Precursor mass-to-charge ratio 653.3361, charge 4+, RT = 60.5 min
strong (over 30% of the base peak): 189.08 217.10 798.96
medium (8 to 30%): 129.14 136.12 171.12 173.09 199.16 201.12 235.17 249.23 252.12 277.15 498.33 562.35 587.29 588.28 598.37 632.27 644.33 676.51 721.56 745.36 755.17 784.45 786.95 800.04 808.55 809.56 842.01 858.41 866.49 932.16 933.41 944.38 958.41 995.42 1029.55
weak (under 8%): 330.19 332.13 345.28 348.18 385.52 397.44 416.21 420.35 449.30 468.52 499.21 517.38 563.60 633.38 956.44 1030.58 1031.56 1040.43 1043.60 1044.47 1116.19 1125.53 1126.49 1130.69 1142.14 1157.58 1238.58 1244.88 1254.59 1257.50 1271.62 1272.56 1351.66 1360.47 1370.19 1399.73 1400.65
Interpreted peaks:
y1-18: 129.14
a2: 189.08
b2-18: 199.16
y2-17: 201.12
b2: 217.10
b3-18: 330.19
y3: 332.13
b3: 348.18
b7(2+): 416.21
b4: 449.30
y9(2+): 498.33
y10(2+): 562.35
y6: 632.27
y6 isotope: 633.38
y12(2+): 676.51
y19(3+): 721.56
y7: 745.36
y20(3+): 755.17
y14(2+): 784.45
y21(3+): 798.96
b14(2+): 808.55
y22(3+): 842.01
y8: 858.41
b8: 944.38
y9: 995.42
b9: 1043.60
b10: 1130.69
y11: 1238.58
y12: 1351.66
Rank 1: SEMTPREIVSELDKHIIGQDNAK
Conf.: almost certain, 99%
Next best: none found
Molecular formula: C110H184N32O39S; Bond coverage: 16 of 22; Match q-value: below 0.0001; Observed mass: 2609.315 Da; Stretches of unproven order: P5-E7, G18-D20, N21-K23

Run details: Digestion enzyme: trypsin. The measurements used Orbitrap Fusion as the mass spectrometer and HCD for fragmentation. Low-resolution MS/MS; allow 0.5 m/z on fragment masses.